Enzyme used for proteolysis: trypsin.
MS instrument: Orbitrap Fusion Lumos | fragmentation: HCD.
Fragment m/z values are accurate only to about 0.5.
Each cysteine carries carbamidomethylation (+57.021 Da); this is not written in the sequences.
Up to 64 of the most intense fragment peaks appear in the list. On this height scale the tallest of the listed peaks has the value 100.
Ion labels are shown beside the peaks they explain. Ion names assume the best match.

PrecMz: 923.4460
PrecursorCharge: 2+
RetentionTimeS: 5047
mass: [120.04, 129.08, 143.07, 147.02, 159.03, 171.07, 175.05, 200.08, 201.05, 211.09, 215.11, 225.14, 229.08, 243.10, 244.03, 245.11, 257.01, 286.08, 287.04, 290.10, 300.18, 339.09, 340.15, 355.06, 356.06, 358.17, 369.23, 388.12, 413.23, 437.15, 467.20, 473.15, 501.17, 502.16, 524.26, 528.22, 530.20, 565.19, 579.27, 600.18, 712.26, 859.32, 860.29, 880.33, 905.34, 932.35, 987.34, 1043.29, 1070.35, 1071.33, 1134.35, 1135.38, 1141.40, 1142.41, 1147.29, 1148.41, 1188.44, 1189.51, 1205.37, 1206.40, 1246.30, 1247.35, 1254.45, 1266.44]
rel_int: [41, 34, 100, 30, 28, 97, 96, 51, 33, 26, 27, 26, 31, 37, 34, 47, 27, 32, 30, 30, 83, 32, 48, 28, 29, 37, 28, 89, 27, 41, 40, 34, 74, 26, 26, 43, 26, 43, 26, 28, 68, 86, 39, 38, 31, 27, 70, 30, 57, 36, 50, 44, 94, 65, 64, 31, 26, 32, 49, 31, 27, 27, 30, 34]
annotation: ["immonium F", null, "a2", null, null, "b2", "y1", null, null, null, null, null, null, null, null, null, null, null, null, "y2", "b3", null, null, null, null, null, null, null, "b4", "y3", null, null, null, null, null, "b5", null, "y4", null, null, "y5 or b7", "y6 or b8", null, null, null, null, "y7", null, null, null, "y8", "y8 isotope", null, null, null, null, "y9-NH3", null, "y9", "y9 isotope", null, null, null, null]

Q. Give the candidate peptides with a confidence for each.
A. AVELDLAM[+15.9949]QFFQFDR
How sure: 99%
Other candidates: none

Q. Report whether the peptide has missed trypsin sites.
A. Count: 0.